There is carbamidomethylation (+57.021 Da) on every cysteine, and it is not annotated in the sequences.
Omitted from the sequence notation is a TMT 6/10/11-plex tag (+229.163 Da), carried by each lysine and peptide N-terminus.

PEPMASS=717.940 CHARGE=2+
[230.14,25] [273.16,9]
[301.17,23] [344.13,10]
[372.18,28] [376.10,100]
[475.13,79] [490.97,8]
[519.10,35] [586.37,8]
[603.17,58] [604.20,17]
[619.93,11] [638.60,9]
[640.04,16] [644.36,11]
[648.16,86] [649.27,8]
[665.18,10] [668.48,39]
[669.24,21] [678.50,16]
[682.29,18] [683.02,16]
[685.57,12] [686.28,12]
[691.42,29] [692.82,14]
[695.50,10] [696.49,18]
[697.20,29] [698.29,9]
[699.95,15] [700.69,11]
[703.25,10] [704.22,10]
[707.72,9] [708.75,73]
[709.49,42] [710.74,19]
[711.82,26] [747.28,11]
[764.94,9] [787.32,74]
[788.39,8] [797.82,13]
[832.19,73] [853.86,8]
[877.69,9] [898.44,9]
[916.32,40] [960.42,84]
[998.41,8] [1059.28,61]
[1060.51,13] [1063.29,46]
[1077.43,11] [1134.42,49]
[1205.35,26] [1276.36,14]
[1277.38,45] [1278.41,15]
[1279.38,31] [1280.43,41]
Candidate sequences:
1) AAFEALQVK - near certain
Theoretical neutral mass: 1433.8648 Da
Cleavages seen: 7 of 8
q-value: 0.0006
Source protein: E3 ubiquitin-protein ligase LRSAM1 (Lrsam1, Q80ZI6)
Residues: 455-463
Order not fixed by the main ion series: A5-L6
Peak assignments: y(1) 376.10 | y(2) 475.13 | y(3) 603.17 | y(5) 787.32 | y(6) 916.32 | y(7) 1063.29 | y(8) 1134.42 | b(2) 372.18 | b(3) 519.10 | b(4) 648.16 | b(6) 832.19 | b(7) 960.42 | b(8) 1059.28 | a(1) 273.16 | a(2) 344.13 | p-18^2 708.75 | y(3) iso1 604.20 | b(4) iso1 649.27 | y(5) iso1 788.39

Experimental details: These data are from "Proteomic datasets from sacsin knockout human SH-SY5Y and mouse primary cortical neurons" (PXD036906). The sample derives from Mus musculus. The protein sample was treated with trypsin for digestion. Fragmentation was carried out by CID. The fragment scans are low resolution (about ±0.5 m/z).